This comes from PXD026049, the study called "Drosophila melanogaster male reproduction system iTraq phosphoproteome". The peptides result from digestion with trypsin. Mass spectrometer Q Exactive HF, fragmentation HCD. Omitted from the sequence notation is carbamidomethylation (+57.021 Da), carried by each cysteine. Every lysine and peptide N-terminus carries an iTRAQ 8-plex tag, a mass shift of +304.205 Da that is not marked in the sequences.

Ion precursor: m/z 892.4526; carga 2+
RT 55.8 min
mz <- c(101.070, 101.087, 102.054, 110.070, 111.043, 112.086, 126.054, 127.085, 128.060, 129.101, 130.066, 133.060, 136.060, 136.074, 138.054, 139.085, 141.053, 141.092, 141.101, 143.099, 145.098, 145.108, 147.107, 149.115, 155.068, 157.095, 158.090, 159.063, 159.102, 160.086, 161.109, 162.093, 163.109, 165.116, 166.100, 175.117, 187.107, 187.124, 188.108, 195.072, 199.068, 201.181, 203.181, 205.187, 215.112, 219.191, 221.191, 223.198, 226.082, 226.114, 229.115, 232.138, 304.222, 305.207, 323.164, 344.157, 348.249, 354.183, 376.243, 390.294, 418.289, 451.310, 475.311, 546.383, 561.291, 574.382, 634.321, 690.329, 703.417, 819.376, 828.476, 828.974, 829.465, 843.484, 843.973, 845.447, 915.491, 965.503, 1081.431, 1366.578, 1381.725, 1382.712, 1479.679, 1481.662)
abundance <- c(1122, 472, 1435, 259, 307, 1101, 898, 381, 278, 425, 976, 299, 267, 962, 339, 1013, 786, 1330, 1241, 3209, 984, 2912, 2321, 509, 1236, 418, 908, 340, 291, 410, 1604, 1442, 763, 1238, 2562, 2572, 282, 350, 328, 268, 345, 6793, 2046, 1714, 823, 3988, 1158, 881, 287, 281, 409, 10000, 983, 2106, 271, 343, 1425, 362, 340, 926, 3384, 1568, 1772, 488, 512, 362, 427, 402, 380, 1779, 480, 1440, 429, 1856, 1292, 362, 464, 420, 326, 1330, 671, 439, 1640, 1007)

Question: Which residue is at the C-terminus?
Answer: R = arginine.

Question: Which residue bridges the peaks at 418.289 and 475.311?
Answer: Here the gap is 57.022, a match for glycine (G) with its residue mass of 57.021.

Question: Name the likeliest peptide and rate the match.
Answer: LGVEFDEETLDGR (0.99)

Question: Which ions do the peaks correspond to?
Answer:
- 102.054: imm E
- 112.086: imm R-NH3
- 158.090: y1-NH3
- 175.117: y1
- 215.112: y2-NH3
- 232.138: y2
- 305.207: intact tag
- 390.294: a1
- 418.289: b1
- 475.311: b2
- 546.383: a3
- 561.291: y5
- 574.382: b3
- 690.329: y6
- 703.417: b4
- 819.376: y7
- 965.503: b6
- 1366.578: y12

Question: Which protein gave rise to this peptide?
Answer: Fatty acid-binding protein, muscle (fabp, Q8INK3), residues 66 to 78.